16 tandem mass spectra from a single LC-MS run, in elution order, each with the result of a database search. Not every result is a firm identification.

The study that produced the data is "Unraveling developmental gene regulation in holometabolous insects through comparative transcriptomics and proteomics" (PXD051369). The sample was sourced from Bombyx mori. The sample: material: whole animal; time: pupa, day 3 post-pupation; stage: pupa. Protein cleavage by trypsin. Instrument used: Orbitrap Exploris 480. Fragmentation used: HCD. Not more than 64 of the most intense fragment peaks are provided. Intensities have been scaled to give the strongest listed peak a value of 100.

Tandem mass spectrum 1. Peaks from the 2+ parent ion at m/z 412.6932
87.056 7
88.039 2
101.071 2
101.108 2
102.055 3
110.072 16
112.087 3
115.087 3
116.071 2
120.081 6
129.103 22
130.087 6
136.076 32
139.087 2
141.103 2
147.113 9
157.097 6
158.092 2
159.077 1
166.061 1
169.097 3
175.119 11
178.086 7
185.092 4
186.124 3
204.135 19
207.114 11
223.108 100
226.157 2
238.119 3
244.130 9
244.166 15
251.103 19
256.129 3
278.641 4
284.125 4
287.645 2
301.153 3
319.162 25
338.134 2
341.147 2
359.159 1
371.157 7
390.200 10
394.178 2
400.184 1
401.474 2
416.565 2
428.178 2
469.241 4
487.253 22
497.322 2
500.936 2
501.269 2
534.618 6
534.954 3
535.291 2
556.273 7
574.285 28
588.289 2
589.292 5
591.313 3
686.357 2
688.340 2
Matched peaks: y1 +K = 147.113, y2 +G = 204.135, y3 +N(deam) = 319.162, y4 +A = 390.200, y5 +P = 487.253, y5++ = 244.130, y6 +S = 574.285, y6++ = 287.645, b2 +SY = 251.103, b3 +S = 338.134, y1-H2O = 129.103, y1-NH3 = 130.087, y2-H2O = 186.124, y3-H2O = 301.153, y6-H2O = 556.273, y6-H2O++ = 278.641, a2 = 223.108, int. PA-CO = 141.103, int. SP-CO = 157.097, int. PA = 169.097, int. SP = 185.092, int. SPA-H2O = 238.119, int. SPA = 256.129, int. PAN(deam) = 284.125, int. PAN(deam)G = 341.147, int. SPAN(deam) = 371.157, Imm-K = 101.108, Imm-Y = 136.076
Proposed sequence: SYSPAN(deam)GK (firm)
Residues whose order the peaks leave open: S1-Y2

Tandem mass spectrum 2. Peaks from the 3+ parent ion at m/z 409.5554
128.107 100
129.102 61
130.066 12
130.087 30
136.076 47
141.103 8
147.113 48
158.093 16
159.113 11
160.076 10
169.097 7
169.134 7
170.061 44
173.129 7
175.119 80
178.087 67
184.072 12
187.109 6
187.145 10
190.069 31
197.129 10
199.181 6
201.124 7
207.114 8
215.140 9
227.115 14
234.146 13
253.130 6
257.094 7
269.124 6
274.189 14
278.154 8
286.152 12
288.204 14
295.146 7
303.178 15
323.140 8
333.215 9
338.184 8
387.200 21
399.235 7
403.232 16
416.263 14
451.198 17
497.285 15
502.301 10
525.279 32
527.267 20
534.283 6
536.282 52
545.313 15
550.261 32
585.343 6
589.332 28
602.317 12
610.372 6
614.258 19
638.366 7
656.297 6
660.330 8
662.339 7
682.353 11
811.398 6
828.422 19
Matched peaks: y1 +R = 175.119, y2 +Q = 303.178, y3 +L = 416.263, y5 +DE = 660.330, y7 +PA = 828.422, y9++ +SR = 536.282, b3 +(ac)-LSR = 399.235, b6 +PAD = 682.353, b7 +E = 811.398, y1-NH3 = 158.093, y2-NH3 = 286.152, a1 = 128.107, a2 = 215.140
Proposed sequence: (ac)-LSRPADELQR (good)
Residues whose order the peaks leave open: S2-R3, P4-A5

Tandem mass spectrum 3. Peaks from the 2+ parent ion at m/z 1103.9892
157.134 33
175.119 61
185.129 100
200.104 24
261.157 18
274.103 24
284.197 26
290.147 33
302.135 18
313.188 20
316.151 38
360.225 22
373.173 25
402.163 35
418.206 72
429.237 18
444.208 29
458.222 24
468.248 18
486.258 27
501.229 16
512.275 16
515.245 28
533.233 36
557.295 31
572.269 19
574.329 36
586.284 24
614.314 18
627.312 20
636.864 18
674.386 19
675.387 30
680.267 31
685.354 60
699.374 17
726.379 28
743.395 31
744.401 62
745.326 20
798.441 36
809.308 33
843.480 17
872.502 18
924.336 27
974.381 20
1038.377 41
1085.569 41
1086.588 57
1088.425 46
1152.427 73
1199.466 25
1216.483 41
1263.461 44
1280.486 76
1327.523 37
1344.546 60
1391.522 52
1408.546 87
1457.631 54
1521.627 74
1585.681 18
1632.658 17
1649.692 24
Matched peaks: y1 +R = 175.119, y2 +D = 290.147, y3 +Q = 418.206, y4 +D = 533.233, y5 +M(ox) = 680.267, y6 +E = 809.308, y7 +D = 924.336, y8 +N = 1038.377, y9 +N = 1152.427, y10 +Q = 1280.486, y11 +Q = 1408.546, y12 +L = 1521.627, y13 +Q = 1649.692, b2 +IA = 185.129, b3 +V = 284.197, b5 +SD = 486.258, b6 +A = 557.295, b7 +Q = 685.354, b8 +L = 798.441, y8-CH4SO = 974.381, y9-CH4SO = 1088.425, y10-CH4SO = 1216.483, y10-NH3 = 1263.461, y11-CH4SO = 1344.546, y11-NH3 = 1391.522, y12-CH4SO = 1457.631, y13-CH4SO = 1585.681, y13-NH3 = 1632.658, b5-H2O = 468.248, a2 = 157.134, int. AQ = 200.104, int. SDA = 274.103, int. VSD = 302.135, int. AQL = 313.188, int. AVSD = 373.173, int. SDAQ = 402.163
Proposed sequence: IAVSDAQLQQNNDEM(ox)DQDR as its M+1 isotope (firm)
Residues whose order the peaks leave open: I1-A2, S4-D5

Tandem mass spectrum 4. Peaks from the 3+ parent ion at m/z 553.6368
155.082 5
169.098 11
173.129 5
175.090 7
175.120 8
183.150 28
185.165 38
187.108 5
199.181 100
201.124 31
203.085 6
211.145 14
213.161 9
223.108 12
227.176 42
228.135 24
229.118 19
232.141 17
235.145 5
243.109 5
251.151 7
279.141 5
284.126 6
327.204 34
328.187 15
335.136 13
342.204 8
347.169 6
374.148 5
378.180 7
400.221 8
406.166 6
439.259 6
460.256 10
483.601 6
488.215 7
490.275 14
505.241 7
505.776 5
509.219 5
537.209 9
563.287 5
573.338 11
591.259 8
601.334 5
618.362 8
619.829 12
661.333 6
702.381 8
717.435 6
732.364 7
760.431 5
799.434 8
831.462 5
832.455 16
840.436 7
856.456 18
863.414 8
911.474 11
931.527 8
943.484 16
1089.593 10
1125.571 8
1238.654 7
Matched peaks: y5 = 618.362, y6 +V = 717.435, y7 +D = 832.455, y8 +V = 931.527, y10 +GT = 1089.593, b2 +VI = 213.161, b3 +D = 328.187, y2-NH3 = 201.124, y5-NH3 = 601.334, a2 = 185.165
Proposed sequence: VIDLEGTVDVQSK(cam)AK (fair); alternatively VIDLEGTVDVQSKAK(cam) (speculative)
Positional isomers that this scan does not fully resolve.

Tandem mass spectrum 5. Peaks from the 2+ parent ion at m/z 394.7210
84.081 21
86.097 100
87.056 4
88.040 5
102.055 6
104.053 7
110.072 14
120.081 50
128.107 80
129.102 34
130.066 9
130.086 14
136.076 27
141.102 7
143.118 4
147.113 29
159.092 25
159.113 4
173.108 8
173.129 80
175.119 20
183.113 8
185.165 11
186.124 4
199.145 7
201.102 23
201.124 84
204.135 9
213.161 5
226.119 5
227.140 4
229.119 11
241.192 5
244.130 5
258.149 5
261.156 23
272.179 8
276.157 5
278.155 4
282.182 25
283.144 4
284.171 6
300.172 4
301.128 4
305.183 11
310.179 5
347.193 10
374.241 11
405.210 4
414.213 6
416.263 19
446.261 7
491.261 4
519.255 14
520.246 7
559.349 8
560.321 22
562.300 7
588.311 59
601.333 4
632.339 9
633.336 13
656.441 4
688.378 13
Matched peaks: y1 +K = 147.113, y2 +G = 204.135, y3 +T = 305.183, y4 +W = 491.261, y5 +A = 562.300, y6 +A = 633.336, b2 +(ac)-LA = 227.140, y1-H2O = 129.102, y1-NH3 = 130.086, y2-H2O = 186.124, a1 = 128.107, a2 = 199.145, Imm-K-NH3 = 84.081, Imm-L/I = 86.097, Imm-W = 159.092
Proposed sequence: (ac)-LAAWTGK (fair)

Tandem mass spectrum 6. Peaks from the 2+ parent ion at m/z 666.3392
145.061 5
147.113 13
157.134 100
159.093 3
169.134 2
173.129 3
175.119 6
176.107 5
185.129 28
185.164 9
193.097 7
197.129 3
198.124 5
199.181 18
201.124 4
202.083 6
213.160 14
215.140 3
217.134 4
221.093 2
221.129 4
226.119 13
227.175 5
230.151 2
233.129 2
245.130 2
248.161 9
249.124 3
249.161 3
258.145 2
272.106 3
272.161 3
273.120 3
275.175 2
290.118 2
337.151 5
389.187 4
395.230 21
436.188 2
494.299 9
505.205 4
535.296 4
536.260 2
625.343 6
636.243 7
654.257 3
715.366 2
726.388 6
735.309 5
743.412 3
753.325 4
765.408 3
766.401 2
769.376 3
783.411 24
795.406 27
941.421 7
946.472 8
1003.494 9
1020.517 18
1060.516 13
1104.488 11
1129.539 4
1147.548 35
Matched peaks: y1 +K = 147.113, y2 +T = 248.161, y3 +F = 395.230, y4 +V = 494.299, y5 +M = 625.343, y6 +T = 726.388, y7 +G = 783.411, y8 +Y = 946.472, y9 +G = 1003.494, y10 +G = 1060.516, y11 +S = 1147.548, b2 +AI = 185.129, b3 +S = 272.161, y2-H2O = 230.151, y11-H2O = 1129.539, a2 = 157.134, int. SG = 145.061, int. IS-CO = 173.129, int. GY-CO = 193.097, int. IS = 201.124, int. SGG = 202.083, int. GY = 221.093, int. FT-CO = 221.129, int. FT = 249.124, int. ISG = 258.145, int. GTM-H2O = 272.106, int. GTM = 290.118, int. GTMV = 389.187
Proposed sequence: AISGGYGTMVFTK (firm)
Residues whose order the peaks leave open: A1-I2

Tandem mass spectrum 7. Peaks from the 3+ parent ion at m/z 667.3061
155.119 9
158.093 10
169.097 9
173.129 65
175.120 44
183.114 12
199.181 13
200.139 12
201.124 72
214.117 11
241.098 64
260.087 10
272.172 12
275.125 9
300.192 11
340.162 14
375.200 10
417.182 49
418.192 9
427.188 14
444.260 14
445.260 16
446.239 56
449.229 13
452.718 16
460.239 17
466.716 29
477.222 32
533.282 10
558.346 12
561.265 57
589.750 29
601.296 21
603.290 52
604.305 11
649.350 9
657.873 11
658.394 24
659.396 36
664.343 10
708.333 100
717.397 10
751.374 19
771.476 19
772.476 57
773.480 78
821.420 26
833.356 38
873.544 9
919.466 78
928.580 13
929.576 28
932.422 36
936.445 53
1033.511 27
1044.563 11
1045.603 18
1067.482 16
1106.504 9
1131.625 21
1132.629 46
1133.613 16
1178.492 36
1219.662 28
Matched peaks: y1 +R = 175.120, y3 +AE = 375.200, y4 +A = 446.239, y5 +D = 561.265, y6 +F = 708.333, y7 +I = 821.420, y8 +D = 936.445, y9 +M = 1067.482, b3 +TTH = 340.162, b4 +H = 477.222, b8 = 833.356, b8++ = 417.182, b9 +V = 932.422, b9++ = 466.716, b11 +MD = 1178.492, b11++ = 589.750, y1-NH3 = 158.093, a4 = 449.229, int. SGD = 260.087
Proposed sequence: TTHHPSGDVMDIFDAAER as its M+1 isotope (firm)
Residues whose order the peaks leave open: T1-H3, P5-D8, A16-E17

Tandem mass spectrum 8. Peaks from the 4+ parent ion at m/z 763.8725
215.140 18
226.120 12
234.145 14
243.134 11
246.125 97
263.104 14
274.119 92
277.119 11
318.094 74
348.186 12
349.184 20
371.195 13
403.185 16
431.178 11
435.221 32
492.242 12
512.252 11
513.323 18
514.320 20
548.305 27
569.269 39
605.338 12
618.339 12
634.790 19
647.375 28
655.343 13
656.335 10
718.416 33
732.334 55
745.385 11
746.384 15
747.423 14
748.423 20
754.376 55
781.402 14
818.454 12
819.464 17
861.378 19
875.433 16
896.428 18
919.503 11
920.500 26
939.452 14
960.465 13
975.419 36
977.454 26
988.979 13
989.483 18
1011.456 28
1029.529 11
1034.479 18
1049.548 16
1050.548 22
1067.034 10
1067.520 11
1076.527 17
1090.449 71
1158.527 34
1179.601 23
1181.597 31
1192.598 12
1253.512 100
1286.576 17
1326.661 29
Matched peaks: none made
Proposed sequence: unknown

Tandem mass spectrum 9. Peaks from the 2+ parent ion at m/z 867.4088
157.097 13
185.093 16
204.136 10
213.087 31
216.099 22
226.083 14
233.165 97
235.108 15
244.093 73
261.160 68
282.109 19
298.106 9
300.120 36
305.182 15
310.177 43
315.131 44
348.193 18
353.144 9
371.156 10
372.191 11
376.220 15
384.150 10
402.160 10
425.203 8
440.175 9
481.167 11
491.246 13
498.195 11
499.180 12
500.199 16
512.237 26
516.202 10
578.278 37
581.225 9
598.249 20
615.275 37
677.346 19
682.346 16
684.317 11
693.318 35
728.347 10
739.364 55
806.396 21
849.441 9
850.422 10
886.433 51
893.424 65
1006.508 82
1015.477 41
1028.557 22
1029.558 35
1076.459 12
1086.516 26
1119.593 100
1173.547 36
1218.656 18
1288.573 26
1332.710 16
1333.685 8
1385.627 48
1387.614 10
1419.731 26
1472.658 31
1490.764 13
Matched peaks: y2 +YK = 310.177, y3 +D = 425.203, y4 +S = 512.237, y6 +GI = 682.346, y7 +G = 739.364, y8 +F = 886.433, y9 +E = 1015.477, y10 +A = 1086.516, y11 +S = 1173.547, y12 +D = 1288.573, y13 +P = 1385.627, y13++ = 693.318, y14 +S = 1472.658, b2 +IF = 261.160, b3 +S = 348.193, y13-H2O++ = 684.317, a2 = 233.165, int. SP-CO = 157.097, int. SP = 185.093, int. PD = 213.087, int. FS = 235.108, int. SPD-H2O = 282.109, int. SPD = 300.120, int. PDSA = 371.156, int. PDSAE = 500.199
Proposed sequence: IFSPDSAEFGGISDYK as its M+1 isotope (firm)
Residues whose order the peaks leave open: I1-F2, G11-I12, Y15-K16

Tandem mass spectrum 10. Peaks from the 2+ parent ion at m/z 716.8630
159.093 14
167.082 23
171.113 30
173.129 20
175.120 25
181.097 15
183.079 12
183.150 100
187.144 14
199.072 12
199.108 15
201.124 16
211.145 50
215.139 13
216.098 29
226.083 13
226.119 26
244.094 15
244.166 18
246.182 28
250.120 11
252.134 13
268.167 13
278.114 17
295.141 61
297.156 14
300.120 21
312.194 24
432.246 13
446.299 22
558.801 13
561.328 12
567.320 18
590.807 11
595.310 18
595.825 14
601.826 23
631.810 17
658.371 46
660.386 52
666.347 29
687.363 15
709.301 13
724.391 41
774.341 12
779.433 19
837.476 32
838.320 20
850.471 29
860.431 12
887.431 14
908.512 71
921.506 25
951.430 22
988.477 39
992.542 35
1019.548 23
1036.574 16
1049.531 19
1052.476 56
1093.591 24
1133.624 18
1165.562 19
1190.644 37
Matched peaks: y5 = 709.301, y7 +LE = 951.430, y8 +T = 1052.476, y9 +L = 1165.562, y10++ +P = 631.810, b2 +GI = 171.113, b3 +P = 268.167, y6-CH4SO = 774.341, y7-CH4SO = 887.431, y8-CH4SO = 988.477, Imm-W = 159.093
Proposed sequence: GIPLTLEDNWM(ox)K (fair); alternatively GIPLTLEDNW(ox)MK (speculative)
Positional isomers that this scan does not fully resolve.

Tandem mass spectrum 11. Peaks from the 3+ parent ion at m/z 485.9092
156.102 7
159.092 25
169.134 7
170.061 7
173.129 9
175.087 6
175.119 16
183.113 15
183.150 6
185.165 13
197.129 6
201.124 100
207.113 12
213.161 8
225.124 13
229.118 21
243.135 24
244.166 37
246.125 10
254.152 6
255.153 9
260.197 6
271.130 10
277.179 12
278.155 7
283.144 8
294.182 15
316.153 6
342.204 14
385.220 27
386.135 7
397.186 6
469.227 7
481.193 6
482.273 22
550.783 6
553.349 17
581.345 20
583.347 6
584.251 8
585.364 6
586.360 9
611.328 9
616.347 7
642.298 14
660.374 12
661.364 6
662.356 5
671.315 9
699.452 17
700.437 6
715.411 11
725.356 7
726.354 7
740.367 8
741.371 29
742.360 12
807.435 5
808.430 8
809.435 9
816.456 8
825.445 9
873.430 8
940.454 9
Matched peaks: y1 +R = 175.119, y3 +YM = 469.227, y4 +D = 584.251, y6 +LK = 825.445, y7 +D = 940.454, y10++ +SWQ = 671.315, b2 +IS = 201.124, b2-H2O = 183.113, b6-H2O = 725.356, b6-NH3 = 726.354, a2 = 173.129, Imm-W = 159.092
Proposed sequence: ISWQDLKDYMR as its M+1 isotope (firm)
Residues whose order the peaks leave open: W3-Q4, L6-K7, Y9-M10

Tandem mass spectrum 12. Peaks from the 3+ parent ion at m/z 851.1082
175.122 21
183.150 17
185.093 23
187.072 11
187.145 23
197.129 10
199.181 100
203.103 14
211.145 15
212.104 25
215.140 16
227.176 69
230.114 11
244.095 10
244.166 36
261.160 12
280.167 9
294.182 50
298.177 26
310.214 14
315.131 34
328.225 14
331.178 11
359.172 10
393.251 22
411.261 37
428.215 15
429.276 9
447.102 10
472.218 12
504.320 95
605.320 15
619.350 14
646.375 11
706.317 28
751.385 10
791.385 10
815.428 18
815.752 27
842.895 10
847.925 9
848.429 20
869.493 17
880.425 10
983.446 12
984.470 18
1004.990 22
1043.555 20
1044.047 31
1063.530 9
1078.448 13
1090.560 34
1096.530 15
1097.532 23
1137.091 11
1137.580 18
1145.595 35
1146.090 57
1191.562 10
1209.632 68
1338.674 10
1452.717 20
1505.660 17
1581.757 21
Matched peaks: y2 +FK = 294.182, y4 +PI = 504.320, y5 +D = 619.350, y7 +HL = 869.493, y10 +PQD = 1209.632, y10++ = 605.320, y11 +E = 1338.674, y12 +N = 1452.717, y13 +E = 1581.757, y13++ = 791.385, y14++ +I = 847.925, y17++ +GEQ = 1004.990, b2 +LL = 227.176, b3 +T = 328.225, b4 +T = 429.276, b3-H2O = 310.214, b4-H2O = 411.261, b19-H2O++ = 1063.530, a2 = 199.181, int. PI-CO = 183.150, int. TT-H2O = 185.093, int. GE = 187.072, int. LT-CO = 187.145, int. LT-H2O = 197.129, int. TT = 203.103, int. PI = 211.145, int. LT = 215.140, int. EN = 244.095, int. IF = 261.160, int. GEQ = 315.131, int. IGEQ = 428.215, int. PQDHLD = 706.317, y14++ isotope = 848.429
Proposed sequence: LLTTIGEQIENEPQDHLDPIFK as its M+1 isotope (firm)
Residues whose order the peaks leave open: G6-Q8, P13-D15, H16-L17, P19-I20, F21-K22

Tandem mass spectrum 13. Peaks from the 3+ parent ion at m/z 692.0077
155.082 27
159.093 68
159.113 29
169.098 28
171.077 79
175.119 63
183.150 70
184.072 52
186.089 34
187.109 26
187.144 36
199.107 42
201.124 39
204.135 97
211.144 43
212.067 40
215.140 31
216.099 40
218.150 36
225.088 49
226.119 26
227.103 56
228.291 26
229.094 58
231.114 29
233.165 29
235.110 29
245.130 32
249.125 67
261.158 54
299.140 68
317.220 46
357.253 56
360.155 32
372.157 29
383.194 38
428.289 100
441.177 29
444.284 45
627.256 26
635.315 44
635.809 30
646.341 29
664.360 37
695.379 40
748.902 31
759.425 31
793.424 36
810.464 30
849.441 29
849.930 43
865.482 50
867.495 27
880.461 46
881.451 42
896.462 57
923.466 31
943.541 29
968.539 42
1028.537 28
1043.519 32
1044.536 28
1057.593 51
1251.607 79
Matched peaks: y2 +GK = 204.135, y3 +L = 317.220, y3++ = 159.113, y15++ = 849.441, b2 +NN = 229.094, y2-NH3 = 187.109, b2-NH3 = 212.067
Proposed sequence: NNFSDGFRQDSIDLFLGK as its M+1 isotope (tentative); alternatively NNFSDGFRQ(deam)DSIDLFLGK (speculative)
The extra dalton could be deamidation or an isotope peak.

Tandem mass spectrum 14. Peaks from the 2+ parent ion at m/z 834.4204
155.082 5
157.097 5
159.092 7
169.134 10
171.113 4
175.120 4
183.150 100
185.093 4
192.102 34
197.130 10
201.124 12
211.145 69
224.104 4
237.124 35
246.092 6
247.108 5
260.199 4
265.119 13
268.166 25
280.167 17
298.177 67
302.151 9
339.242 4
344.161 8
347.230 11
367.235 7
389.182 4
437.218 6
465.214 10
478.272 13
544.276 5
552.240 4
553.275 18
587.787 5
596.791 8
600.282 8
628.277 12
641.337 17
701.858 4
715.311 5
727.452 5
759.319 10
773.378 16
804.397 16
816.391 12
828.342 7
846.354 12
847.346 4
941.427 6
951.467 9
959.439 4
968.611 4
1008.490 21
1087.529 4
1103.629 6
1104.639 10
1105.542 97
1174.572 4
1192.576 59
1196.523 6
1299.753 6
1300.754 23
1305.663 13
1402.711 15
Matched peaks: y2 +IK = 260.199, y3 +S = 347.230, y4 +M = 478.272, y5 +Y = 641.337, y6 +Y = 804.397, y7 +F = 951.467, y8 +G = 1008.490, y9 +P = 1105.542, y9++ = 553.275, y10 +S = 1192.576, y10++ = 596.791, y11 +L = 1305.663, y12 +P = 1402.711, y12++ = 701.858, b2 +YT = 265.119, y9-H2O = 1087.529, y10-H2O = 1174.572, y10-H2O++ = 587.787, b2-H2O = 247.108, b3-H2O = 344.161, b5-H2O = 544.276, a2 = 237.124, int. PLS-H2O = 280.167, int. PLS = 298.177, int. PGF = 302.151, int. SPGF = 389.182, int. PGFY = 465.214, int. PGFYY = 628.277, int. PGFYYM = 759.319
Proposed sequence: YTPLSPGFYYMSIK as its M+1 isotope (firm)
Residues whose order the peaks leave open: Y1-T2, I13-K14

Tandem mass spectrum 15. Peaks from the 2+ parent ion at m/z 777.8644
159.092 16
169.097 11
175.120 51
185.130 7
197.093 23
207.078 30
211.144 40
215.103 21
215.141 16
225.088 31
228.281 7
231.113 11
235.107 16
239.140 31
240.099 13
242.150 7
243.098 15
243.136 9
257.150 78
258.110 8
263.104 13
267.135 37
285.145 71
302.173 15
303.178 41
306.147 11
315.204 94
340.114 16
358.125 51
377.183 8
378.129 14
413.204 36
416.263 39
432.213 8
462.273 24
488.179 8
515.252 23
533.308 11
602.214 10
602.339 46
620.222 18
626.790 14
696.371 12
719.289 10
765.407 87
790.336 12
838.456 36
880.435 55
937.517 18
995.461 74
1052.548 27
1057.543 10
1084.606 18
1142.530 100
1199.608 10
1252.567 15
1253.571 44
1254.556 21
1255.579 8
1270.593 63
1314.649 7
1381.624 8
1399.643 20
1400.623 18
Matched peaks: y1 +R = 175.120, y2 +Q = 303.178, y3 +I = 416.263, y4 +W = 602.339, y5 +Y = 765.407, y6 +D = 880.435, y7 +D = 995.461, y8 +F = 1142.530, y9 +Q = 1270.593, y10 +E = 1399.643, b2 +(ac)-LE = 285.145, b3 +Q = 413.204, b9 = 1252.567, y9-NH3 = 1253.571, y9-H2O++ = 626.790, y10-H2O = 1381.624, b2-H2O = 267.135, a2 = 257.150, int. FD-CO = 235.107, int. EQ-H2O = 240.099, int. IQ = 242.150, int. EQ = 258.110, int. FD = 263.104, int. FDD = 378.129, Imm-W = 159.092
Proposed sequence: (ac)-LEQFDDYWIQR (good)
Residues whose order the peaks leave open: none

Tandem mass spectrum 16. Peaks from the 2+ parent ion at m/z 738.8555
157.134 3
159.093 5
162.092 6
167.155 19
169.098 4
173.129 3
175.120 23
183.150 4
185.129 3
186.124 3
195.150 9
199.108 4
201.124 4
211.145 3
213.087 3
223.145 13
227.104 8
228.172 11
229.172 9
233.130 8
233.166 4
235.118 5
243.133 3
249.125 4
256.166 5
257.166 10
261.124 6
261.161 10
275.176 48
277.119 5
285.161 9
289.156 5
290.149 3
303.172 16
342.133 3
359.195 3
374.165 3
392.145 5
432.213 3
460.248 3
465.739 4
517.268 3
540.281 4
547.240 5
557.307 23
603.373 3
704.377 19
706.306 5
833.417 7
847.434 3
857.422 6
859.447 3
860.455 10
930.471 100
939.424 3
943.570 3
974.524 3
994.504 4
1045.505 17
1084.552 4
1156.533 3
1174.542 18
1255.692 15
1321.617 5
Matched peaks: y1 +R = 175.120, y2 +D = 290.149, y4 +AV = 460.248, y5 +P = 557.307, y6 +F = 704.377, y7 +E = 833.417, y8 +P = 930.471, y8++ = 465.739, y9 +D = 1045.505, y10 +E = 1174.542, y11 +F = 1321.617, b2 +(ac)-LF = 303.172, b3 +E = 432.213, b4 +D = 547.240, y5-NH3 = 540.281, y10-H2O = 1156.533, b2-H2O = 285.161, a2 = 275.176, int. PA = 169.098, int. PE-CO = 199.108, int. DP = 213.087, int. PE = 227.104, int. FE-CO = 249.125, int. FE = 277.119, int. EDP = 342.133, int. FED = 392.145
Proposed sequence: (ac)-LFEDPEFPAVDR (fair)